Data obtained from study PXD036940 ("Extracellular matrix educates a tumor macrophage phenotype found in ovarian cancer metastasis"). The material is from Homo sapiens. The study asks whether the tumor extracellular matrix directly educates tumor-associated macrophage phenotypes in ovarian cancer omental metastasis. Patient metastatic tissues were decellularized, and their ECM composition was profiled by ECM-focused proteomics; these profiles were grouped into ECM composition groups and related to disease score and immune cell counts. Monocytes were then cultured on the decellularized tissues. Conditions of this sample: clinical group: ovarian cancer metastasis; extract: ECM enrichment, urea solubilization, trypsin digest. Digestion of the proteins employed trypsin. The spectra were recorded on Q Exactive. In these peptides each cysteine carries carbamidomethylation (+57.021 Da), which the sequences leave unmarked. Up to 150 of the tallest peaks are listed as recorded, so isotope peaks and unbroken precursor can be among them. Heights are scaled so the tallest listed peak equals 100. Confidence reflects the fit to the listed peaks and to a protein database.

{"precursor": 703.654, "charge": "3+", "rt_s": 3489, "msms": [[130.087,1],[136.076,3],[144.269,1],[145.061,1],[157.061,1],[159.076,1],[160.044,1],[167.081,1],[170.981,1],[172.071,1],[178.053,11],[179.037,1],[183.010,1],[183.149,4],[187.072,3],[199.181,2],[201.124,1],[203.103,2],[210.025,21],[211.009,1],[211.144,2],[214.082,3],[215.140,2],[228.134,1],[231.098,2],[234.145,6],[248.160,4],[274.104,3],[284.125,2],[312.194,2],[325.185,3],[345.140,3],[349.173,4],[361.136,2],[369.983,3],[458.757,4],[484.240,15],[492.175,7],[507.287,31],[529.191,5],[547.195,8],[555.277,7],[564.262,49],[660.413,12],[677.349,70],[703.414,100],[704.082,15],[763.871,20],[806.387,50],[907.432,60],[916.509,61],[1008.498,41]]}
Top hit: SSGEGEPLTGDATTELSQDSK
Confidence: 0.90
Other candidates: none close
Formula: C84H137N23O40
Calculated monoisotopic mass: 2107.9393 Da
Explained intensity: 54%
Bond coverage: 9 of 20
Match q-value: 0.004
Protein match: Collagen alpha-1(XII) chain (COL12A1, Q99715)
Organism: Homo sapiens
Measured neutral mass: 2107.940 Da
Termini: one end was not made by the enzyme
Order not fixed by the main ion series: S1-E4, G5-E6, P7-A12, S17-Q18, S20-K21
Annotation:
mz,ion
677.35,y6
907.43,y8
806.39,y7
564.26,y5
1008.50,y9
484.24,internal-PLTGD
547.20,b6
555.28,internal-PLTGDA
234.15,y2
529.19,b6-18
183.15,internal-PL-28
349.17,y3
187.07,internal-GE
214.08,b3-18
274.10,internal-SGE
345.14,internal-TGDA
211.14,internal-PL
361.14,b4
231.10,internal-TE
312.19,internal-PLT
284.13,internal-GEP
215.14,internal-LT
203.10,internal-TT
157.06,b2-18
201.12,internal-LS
159.08,internal-TG
130.09,y1-17
145.06,internal-SG